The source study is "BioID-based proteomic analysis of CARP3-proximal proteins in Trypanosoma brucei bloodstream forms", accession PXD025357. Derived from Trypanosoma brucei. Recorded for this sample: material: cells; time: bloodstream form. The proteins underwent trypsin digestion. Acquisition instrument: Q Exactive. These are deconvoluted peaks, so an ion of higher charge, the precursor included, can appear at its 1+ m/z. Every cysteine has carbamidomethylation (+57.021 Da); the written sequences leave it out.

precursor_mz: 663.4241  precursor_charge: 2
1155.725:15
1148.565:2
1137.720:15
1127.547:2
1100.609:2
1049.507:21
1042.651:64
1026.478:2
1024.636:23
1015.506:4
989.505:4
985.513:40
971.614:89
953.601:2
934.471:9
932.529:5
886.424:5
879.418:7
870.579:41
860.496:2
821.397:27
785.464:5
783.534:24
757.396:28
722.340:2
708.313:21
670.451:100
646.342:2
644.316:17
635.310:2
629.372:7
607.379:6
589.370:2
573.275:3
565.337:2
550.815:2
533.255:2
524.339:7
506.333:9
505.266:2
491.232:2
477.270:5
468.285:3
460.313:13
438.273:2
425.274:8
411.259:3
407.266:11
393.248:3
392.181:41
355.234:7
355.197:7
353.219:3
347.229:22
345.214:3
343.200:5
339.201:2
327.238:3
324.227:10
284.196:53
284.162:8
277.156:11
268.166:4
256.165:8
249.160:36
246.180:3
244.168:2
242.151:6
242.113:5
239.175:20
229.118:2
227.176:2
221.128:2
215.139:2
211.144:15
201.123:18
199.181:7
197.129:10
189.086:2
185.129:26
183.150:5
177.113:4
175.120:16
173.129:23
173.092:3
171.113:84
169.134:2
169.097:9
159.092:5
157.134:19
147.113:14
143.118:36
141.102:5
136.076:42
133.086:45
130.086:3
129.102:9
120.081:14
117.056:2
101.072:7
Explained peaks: 147.113 y1 +K; 246.180 y2 +V; 347.229 y3 +T; 460.313 y4 +L; 670.451 y6 +PL; 783.534 y7 +L; 971.614 y9 +TS; 1042.651 y10 +A; 171.113 b2 +VA; 284.196 b3 +L; 355.234 b4 +A; 129.102 y1-18; 130.086 y1-17; 953.601 y9-18; 1024.636 y10-18; 1137.720 y11-18; 438.273 b5-18; 143.118 a2; 327.238 a4; 157.134 internal-AL-28; 173.092 internal-AT; 173.129 internal-SL-28; 183.150 internal-LP-28; 185.129 internal-AL; 189.086 internal-TS; 197.129 internal-LT-18; 199.181 internal-LL-28; 201.123 internal-SL; 211.144 internal-LP; 215.139 internal-LT; 227.176 internal-LL; 256.165 internal-ALA; 324.227 internal-LPL; 411.259 internal-SLPL; 425.274 internal-PLLT
Candidate: VALATSLPLLTVK, probability 0.99
Molecular formula: C62H112N14O17
Monoisotopic mass: 1324.8330 Da
Explained intensity: 53%
Backbone bonds with an ion: 9 of 12
Precursor neutral mass: 1324.834 Da
Stretches of unproven order: V1-A2, T5-S6, P8-L9